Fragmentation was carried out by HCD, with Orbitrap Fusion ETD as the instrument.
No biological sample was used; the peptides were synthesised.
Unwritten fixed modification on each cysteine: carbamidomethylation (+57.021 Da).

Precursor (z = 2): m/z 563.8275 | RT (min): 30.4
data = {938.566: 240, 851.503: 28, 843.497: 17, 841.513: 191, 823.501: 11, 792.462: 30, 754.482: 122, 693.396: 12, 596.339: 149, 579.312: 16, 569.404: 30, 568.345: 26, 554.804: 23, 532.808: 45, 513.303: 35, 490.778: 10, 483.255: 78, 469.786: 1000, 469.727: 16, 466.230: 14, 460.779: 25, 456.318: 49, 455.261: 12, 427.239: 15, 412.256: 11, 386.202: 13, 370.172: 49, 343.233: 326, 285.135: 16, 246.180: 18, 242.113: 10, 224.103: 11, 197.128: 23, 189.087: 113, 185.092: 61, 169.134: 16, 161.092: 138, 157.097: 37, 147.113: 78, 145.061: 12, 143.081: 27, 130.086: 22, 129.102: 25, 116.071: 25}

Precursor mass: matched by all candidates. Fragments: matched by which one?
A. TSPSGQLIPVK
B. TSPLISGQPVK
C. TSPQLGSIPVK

A fits best. Totals of matched b and y ions: 11 for A, 8 for B and 9 for C.

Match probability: 0.99
Peak annotations: 147.113 (y1), 246.180 (y2), 343.233 (y3), 456.318 (y4), 569.404 (y5), 754.482 (y7), 841.513 (y8), 938.566 (y9), 469.786 (y9^2), 513.303 (y10^2), 189.087 (b2), 129.102 (y1-H2O), 130.086 (y1-NH3), 823.501 (y8-H2O), 412.256 (y8-H2O^2), 460.779 (y9-H2O^2), 161.092 (a2), 145.061 (internal-SG), 157.097 (internal-SP-CO), 169.134 (internal-PV-CO), 185.092 (internal-SP), 197.128 (internal-PV), 224.103 (internal-PSG-H2O), 242.113 (internal-PSG), 370.172 (internal-PSGQ), 386.202 (internal-SGQL), 483.255 (internal-PSGQL), 596.339 (internal-PSGQLI)